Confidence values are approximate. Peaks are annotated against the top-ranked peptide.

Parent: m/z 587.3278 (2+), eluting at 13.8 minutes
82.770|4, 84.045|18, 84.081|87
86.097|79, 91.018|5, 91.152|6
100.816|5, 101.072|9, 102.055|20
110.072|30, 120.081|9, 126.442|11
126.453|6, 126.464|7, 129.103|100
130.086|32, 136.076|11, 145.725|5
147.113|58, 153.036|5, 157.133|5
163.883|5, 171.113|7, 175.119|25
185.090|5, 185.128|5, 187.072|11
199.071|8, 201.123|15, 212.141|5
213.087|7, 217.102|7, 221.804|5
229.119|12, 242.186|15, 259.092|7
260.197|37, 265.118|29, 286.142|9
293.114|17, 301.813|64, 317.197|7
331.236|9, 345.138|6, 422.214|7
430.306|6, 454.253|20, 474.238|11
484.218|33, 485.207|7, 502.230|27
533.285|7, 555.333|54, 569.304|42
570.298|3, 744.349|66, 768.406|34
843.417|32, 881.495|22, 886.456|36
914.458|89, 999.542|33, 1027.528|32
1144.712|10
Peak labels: 147.113 (y1+ +K); 260.197 (y2+ +L); 331.236 (y3+ +A); 430.306 (y4+ +V); 744.349 (b6+); 843.417 (b7+ +V); 422.214 (b7++); 914.458 (b8+ +A); 1027.528 (b9+ +L); 129.103 (y1-H2O+); 130.086 (y1-NH3+); 242.186 (y2-H2O+); 999.542 (y9-H2O+); 84.045 (imm E-H2O); 84.081 (imm K-NH3); 86.097 (imm L/I); 102.055 (imm E)
Peptide candidates:
1. RVEETEVALK - 0.90
Modifications: none; Chemical formula: C50H88N14O18; Calculated monoisotopic mass: 1172.6401 Da; Matched intensity: 52%; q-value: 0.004; Source protein: TATA element modulatory factor 1 TATA binding domain-containing protein (SMACR_00482, A0A8S9A1P1); Residues: 589-598; Species: Sordaria macrospora; Order taken from the database: R1-E6

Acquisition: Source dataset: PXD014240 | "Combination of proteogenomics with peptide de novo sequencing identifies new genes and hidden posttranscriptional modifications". The sample comes from Sordaria macrospora. Sample conditions: strain: R19027 (wild type); genotype: wild type; genome: PRJNA391581; material: mycelium; time: 7 days; medium: BMM liquid medium; method: trypsin digestion, pH 8. enzyme=trypsin.